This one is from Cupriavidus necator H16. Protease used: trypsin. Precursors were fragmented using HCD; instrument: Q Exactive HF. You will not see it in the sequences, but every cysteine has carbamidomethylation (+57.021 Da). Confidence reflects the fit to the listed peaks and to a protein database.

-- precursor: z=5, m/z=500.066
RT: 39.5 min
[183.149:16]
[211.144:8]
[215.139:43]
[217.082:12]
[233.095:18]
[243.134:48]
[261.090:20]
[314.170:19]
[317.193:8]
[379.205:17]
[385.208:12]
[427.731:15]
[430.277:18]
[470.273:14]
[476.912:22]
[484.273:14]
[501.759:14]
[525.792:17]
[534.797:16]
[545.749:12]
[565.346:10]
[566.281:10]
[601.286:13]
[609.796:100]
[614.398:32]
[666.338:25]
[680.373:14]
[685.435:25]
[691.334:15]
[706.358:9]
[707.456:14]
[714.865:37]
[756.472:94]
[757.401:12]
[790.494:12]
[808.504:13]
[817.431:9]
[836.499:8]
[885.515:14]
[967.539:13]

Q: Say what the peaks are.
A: y4 at 565.35 | y5 at 680.37 | y6 at 817.43 | y8++ at 501.76 | y9++ at 566.28 | y10++ at 609.80 | y11++ at 666.34 | y12++ at 714.87 | y12+++ at 476.91 | b2 at 261.09 | b7 at 757.40 | b7++ at 379.21 | b8++ at 427.73 | b9 at 967.54 | b9++ at 484.27 | b10++ at 534.80 | y10-NH3++ at 601.29 | y12-NH3++ at 706.36 | b10-H2O++ at 525.79 | a2 at 233.10 | int. LP-CO at 183.15 | int. LP at 211.14 | int. LT at 215.14 | int. SE at 217.08

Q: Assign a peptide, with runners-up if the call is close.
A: MEGGIRLPLTPLSEANHDYVRK (0.99)